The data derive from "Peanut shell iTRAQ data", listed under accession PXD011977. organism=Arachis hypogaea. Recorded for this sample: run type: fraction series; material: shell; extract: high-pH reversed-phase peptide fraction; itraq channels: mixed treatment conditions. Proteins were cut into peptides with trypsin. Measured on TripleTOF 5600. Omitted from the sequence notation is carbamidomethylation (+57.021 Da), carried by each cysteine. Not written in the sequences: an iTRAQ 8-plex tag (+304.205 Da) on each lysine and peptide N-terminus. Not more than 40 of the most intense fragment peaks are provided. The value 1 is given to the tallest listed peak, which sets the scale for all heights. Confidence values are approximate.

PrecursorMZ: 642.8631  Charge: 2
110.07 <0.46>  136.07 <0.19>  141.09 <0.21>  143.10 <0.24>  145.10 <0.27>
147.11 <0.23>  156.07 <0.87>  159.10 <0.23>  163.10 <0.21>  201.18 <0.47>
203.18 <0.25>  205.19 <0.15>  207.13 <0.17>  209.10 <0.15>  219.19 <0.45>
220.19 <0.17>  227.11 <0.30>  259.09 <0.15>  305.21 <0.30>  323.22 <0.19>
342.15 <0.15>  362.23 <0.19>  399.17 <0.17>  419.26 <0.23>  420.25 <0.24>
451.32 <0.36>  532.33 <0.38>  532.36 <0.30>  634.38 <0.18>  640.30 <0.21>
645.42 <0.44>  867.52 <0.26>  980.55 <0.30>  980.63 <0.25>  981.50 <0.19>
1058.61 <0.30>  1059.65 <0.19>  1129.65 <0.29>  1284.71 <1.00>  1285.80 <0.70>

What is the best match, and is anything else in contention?
NLILQGDAH
Assignment confidence: 99%
Alternatives: n/a

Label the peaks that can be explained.
110.07: immonium H; 156.07: y1; 209.10: y2-H2O; 305.21: whole tag; 342.15: y3; 399.17: y4; 419.26: b1; 532.33: b2; 640.30: y6; 645.42: b3; 1058.61: b7; 1129.65: b8; 1284.71: p

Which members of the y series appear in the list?
y1, y3, y4 and y6.

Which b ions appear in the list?
b1, b2, b3, b7 and b8.

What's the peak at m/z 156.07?
Ion y1 is the peak at m/z 156.07: the last residue (H), charge 1+.